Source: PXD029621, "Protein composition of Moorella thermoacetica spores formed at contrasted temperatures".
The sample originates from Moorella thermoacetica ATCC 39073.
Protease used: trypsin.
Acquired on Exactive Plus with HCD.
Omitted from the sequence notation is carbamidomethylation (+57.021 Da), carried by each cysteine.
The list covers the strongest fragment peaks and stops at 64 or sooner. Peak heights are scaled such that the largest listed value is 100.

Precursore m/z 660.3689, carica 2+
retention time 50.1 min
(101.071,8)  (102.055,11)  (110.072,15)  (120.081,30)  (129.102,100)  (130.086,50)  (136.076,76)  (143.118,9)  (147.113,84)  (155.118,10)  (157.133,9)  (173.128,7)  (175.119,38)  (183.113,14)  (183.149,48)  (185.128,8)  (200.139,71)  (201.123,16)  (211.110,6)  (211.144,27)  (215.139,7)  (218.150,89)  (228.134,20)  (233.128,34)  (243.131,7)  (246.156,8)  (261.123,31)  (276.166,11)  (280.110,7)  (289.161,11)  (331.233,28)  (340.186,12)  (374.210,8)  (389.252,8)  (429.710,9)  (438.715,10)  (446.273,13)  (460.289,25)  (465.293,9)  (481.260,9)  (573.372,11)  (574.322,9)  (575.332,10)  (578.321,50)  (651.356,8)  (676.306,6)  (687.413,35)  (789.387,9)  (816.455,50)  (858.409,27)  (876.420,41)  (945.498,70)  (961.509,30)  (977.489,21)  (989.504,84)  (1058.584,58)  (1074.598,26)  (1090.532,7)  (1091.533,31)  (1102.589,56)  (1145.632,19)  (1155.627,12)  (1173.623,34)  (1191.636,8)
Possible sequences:
* AGFDREISILAK, very strong, 99%
PTMs: none | Error: -0.9 ppm | Explained intensity: 50% | Cleavages seen: 7 of 11 | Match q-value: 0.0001 | Protein: Heat induced stress protein YflT (Moth_0807, Q2RKB4) | Residues the ladder does not order: A1-D4, R5-E6
Peaks accounted for:
a2	101.071
immonium E	102.055
immonium F	120.081
y1-H2O	129.102
y1-NH3	130.086
y1	147.113
y2-H2O	200.139
y2-NH3	201.123
y2	218.150
y3	331.233
b8-H2O^2+	429.710
b8^2+	438.715
y8^2+	465.293
b6	676.306
b7	789.387
b8-H2O	858.409
b8	876.420
a9	961.509
b9	989.504
a10	1074.598
b10	1102.589
a11	1145.632
b11	1173.623
Probable co-eluting peptide: NLNCELQSLAR, 2+, precursor 659.33. Ions: y1 175.119, b2 228.134, y2 246.156, y4 446.273, y6 687.413, y7 816.455, y9 1090.532